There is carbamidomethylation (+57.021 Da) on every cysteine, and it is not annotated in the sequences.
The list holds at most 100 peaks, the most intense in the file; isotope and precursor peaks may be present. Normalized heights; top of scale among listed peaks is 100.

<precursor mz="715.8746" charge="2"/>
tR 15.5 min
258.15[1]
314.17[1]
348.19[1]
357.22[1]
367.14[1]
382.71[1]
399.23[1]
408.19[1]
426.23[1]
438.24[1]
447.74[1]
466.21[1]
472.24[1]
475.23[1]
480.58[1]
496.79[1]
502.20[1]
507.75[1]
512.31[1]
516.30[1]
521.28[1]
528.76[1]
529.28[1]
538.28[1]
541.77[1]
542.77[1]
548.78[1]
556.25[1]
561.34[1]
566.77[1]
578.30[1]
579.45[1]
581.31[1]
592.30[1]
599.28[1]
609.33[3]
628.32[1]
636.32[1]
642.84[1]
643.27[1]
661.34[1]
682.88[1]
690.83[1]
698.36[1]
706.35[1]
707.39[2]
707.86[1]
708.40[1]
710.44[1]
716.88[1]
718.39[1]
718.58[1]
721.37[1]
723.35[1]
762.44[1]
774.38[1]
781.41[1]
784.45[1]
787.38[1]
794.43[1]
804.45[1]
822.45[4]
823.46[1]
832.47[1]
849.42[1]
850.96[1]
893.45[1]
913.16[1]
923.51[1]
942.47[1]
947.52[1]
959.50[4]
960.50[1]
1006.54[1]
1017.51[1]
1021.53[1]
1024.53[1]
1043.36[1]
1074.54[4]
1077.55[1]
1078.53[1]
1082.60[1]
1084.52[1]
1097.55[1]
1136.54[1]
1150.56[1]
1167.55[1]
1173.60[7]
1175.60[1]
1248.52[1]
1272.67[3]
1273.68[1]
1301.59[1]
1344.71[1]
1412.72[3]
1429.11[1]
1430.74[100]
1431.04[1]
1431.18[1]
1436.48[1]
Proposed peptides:
#1 SAVVDHNVALSYR [very high]
Modified residues: none
Theoretical neutral mass: 1429.7314 Da
Mass error: +2.3 ppm
Intensity explained: 85%
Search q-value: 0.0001
Order not fixed by the main ion series: S1-A2, S11-R13
Peak identities:
  258.15 b3
  357.22 b4
  408.19 y3-NH3
  472.24 b5
  521.28 y4-NH3
  528.76 y9-H2O(2+)
  538.28 b11-H2O(2+)
  578.30 y10-H2O(2+)
  609.33 y5
  628.32 y11-NH3(2+)
  723.35 b7
  804.45 y7-H2O
  822.45 y7
  823.46 y7 isotope
  893.45 b9
  942.47 y8-NH3
  959.50 y8
  960.50 y8 isotope
  1006.54 b10
  1074.54 y9
  1173.60 y10
  1272.67 y11
  1273.68 y11 isotope
  1430.74 parent

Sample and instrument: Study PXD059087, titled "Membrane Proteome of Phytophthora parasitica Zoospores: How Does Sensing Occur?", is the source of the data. In terms of species, the sample is from Phytophthora nicotianae. The sample: material: zoospore flagella membrane fraction; time: zoospore stage; medium: V8 liquid medium, then 2% water agar for 7 days, zoospores released in water; extract: membrane-enriched (Mem-PER), SDS-PAGE gel band in-gel tryptic digest. Digested with trypsin. Mass spectrometer used: timsTOF Pro.